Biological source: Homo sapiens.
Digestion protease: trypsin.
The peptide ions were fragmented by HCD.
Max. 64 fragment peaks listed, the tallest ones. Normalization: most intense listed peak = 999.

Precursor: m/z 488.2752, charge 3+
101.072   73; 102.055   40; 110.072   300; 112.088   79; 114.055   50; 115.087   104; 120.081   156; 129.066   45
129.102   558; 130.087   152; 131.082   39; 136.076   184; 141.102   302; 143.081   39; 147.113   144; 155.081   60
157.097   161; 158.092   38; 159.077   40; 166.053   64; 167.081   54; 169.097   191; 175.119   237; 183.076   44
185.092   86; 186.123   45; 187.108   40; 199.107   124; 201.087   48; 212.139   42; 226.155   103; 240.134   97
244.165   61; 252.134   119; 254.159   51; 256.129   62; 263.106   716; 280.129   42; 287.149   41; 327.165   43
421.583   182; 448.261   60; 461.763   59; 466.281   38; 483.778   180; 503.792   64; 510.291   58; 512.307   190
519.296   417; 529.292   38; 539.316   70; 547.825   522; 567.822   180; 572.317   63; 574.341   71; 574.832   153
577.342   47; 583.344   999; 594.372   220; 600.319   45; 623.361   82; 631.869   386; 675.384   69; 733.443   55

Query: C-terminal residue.
Lysine, i.e. K.

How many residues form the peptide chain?
It has 14 residues.

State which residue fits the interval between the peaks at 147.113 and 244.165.
For a gap of 97.052, the match is proline (P), with residue mass 97.053.

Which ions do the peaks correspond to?
mz,ion
147.113,y1 +K
244.165,y2 +P
594.372,y5 +PPR
512.307,y9^2
547.825,y10^2 +A
583.344,y11^2 +A
631.869,y12^2 +P
421.583,y12^3
675.384,y13^2 +S
114.055,b1 +(+42.01)-A
201.087,b2 +S
129.102,y1-18
130.087,y1-17
226.155,y2-18
577.342,y5-17
733.443,y6-17
503.792,y9-17^2
539.316,y10-17^2
574.341,y11-18^2
574.832,y11-17^2
623.361,y12-17^2
183.076,b2-18
280.129,b3-18
240.134,internal PAA
256.129,internal SPA
327.165,internal SPAA
112.088,Imm-R-17

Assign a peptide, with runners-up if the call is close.
1) (+42.01)-ASPAASSVRPPRPK | 99%